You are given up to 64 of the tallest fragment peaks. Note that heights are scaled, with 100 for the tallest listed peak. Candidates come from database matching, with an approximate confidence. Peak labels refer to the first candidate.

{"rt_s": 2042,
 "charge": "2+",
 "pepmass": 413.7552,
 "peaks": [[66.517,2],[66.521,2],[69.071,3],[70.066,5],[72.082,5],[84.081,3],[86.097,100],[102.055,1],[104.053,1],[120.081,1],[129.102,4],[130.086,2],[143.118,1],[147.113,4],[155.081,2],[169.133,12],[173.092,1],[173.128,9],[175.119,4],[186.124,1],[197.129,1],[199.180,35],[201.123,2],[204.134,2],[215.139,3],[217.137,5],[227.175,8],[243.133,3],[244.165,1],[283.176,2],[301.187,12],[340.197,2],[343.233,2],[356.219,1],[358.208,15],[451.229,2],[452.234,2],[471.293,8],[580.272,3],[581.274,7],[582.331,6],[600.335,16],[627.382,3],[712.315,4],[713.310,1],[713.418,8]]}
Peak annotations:
ion	m/z
y1 +K	147.113
y2 +G	204.134
y3 +P	301.187
y4 +G	358.208
y5 +L	471.293
y6 +E	600.335
y7 +I	713.418
b2 +II	227.175
b3 +E	356.219
y1-H2O	129.102
y1-NH3	130.086
y2-H2O	186.124
y3-H2O	283.176
y4-H2O	340.197
a2	199.180
GP internal	155.081
IE-CO internal	215.139
IE internal	243.133
imm. P	70.066
imm. K-NH3	84.081
imm. L/I	86.097
imm. E	102.055
Plausible peptides:
  IIELGPGK - 99%
Elemental formula: C38H67N9O11; Calculated mass: 825.4960 Da; Mass error: -0.2 ppm; Explained intensity: 74%; Backbone bonds with an ion: 7 of 7; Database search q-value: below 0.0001; Measured neutral mass: 825.496 Da; Residues whose order the peaks leave open: none

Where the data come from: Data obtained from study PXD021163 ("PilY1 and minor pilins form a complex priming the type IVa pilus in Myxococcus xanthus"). The sample originates from Myxococcus xanthus DK 1622. The sample: strain: DK1622 derivative. Digested with trypsin. MS instrument: Q Exactive.